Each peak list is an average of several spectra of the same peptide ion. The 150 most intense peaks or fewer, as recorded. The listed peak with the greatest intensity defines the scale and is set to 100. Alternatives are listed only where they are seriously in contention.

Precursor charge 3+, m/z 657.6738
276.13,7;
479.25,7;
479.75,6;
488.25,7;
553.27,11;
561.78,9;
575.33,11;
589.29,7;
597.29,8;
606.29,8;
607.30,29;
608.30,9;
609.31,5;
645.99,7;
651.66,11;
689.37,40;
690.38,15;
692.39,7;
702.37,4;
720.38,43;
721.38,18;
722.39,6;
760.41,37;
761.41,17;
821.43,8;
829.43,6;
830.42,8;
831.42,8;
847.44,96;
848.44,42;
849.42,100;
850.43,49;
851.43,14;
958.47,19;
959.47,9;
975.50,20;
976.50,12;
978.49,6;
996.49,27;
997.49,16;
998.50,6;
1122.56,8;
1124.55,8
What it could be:
* KLDSYLEFQSANSDLLK: firm, 99%
Mods: none | Calculated monoisotopic mass: 1969.9997 Da | Explained intensity: 99% | Order not fixed by the main ion series: K1-Y5, S13-K17
Assigned peaks: 276.13 (int FQ), 479.25 (y9-H2O 2+), 479.75 (y9-H2O 2+ 13C), 488.25 (y9 2+), 553.27 (y10-NH3 2+), 561.78 (y10 2+), 575.33 (y5), 589.29 (b5-H2O), 597.29 (b10-H2O 2+), 606.29 (b10 2+), 607.30 (b5), 608.30 (b5 13C), 609.31 (b5 13C2), 651.66 (prec-H2O 3+), 689.37 (y6), 690.38 (y6 13C), 692.39 (a6), 702.37 (b6-H2O), 720.38 (b6), 721.38 (b6 13C), 722.39 (b6 13C2), 760.41 (y7), 761.41 (y7 13C), 821.43 (a7), 829.43 (y8-H2O), 830.42 (y8-NH3), 831.42 (y8-NH3 13C), 847.44 (y8), 848.44 (y8 13C), 849.42 (b7), 850.43 (b7 13C), 851.43 (b7 13C2), 958.47 (y9-NH3), 959.47 (y9-NH3 13C), 975.50 (y9), 976.50 (y9 13C), 978.49 (b8-H2O), 996.49 (b8), 997.49 (b8 13C), 998.50 (b8 13C2), 1122.56 (y10), 1124.55 (b9)

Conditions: Organism: Zea mays. Note that fragmentation was by CID.